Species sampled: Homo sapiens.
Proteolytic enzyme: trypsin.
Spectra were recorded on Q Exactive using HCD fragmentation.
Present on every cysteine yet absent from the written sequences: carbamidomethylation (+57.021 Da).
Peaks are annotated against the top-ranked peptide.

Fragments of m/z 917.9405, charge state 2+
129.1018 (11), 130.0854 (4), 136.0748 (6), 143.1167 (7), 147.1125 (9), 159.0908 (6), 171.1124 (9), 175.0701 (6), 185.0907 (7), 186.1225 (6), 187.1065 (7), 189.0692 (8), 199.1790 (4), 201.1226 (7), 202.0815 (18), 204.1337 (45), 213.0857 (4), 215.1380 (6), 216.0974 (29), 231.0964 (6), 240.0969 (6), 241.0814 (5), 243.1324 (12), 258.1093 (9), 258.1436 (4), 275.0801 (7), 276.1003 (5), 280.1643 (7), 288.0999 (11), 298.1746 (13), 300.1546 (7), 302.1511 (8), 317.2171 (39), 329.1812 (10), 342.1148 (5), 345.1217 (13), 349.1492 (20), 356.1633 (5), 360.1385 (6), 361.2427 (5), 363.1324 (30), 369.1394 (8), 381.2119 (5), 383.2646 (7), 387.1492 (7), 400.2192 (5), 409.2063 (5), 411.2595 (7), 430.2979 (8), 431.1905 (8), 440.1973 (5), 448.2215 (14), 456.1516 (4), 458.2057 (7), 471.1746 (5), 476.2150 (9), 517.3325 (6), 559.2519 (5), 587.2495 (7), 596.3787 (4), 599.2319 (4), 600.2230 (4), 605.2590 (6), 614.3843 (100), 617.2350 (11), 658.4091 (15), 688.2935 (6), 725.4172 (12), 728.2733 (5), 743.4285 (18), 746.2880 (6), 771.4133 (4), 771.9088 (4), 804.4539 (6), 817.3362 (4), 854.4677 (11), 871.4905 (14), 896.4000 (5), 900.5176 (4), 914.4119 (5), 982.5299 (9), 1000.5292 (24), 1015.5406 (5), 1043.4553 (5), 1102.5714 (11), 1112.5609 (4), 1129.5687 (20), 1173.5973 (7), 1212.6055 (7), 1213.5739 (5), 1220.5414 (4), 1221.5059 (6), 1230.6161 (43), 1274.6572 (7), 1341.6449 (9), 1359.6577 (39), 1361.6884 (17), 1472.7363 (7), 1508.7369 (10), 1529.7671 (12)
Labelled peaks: 147.1125 (y1) | 204.1337 (y2) | 317.2171 (y3) | 430.2979 (y4) | 517.3325 (y5) | 614.3843 (y6) | 743.4285 (y7) | 871.4905 (y8) | 1000.5292 (y9) | 1129.5687 (y10) | 1230.6161 (y11) | 1359.6577 (y12) | 1472.7363 (y13) | 1529.7671 (y14) | 175.0701 (b2) | 363.1324 (b4) | 476.2150 (b5) | 605.2590 (b6) | 129.1018 (y1-H2O) | 130.0854 (y1-NH3) | 186.1225 (y2-H2O) | 187.1065 (y2-NH3) | 596.3787 (y6-H2O) | 725.4172 (y7-H2O) | 1212.6055 (y11-H2O) | 1341.6449 (y12-H2O) | 288.0999 (b3-H2O) | 345.1217 (b4-H2O) | 458.2057 (b5-H2O) | 587.2495 (b6-H2O) | 688.2935 (b7-H2O) | 817.3362 (b8-H2O) | 448.2215 (a5) | 143.1167 (int(GL-CO)) | 171.1124 (int(GL)) | 185.0907 (int(PS)) | 189.0692 (int(MG)) | 201.1226 (int(SI)) | 213.0857 (int(ET-H2O)) | 215.1380 (int(LE-CO)) | 231.0964 (int(ET)) | 240.0969 (int(EQ-H2O)) | 243.1324 (int(LE)) | 258.1093 (int(EQ)) | 276.1003 (int(SMG)) | 280.1643 (int(PSI-H2O)) | 298.1746 (int(PSI)) | 300.1546 (int(GLE)) | 302.1511 (int(MGL)) | 360.1385 (int(ETE)) | 369.1394 (int(EEQ-H2O)) | 387.1492 (int(EEQ)) | 411.2595 (int(PSII))
Ranking:
  SSMGLETEEQEPSIIGK (0.99)
Mods: none
Formula: C76H127N19O31S
Theoretical neutral mass: 1833.8666 Da
Precursor mass error: -0.1 ppm
Bonds covered: 15 of 16
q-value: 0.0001
From protein: Protein-glutamine gamma-glutamyltransferase E (TGM3, Q08188)
Protein's organism: Homo sapiens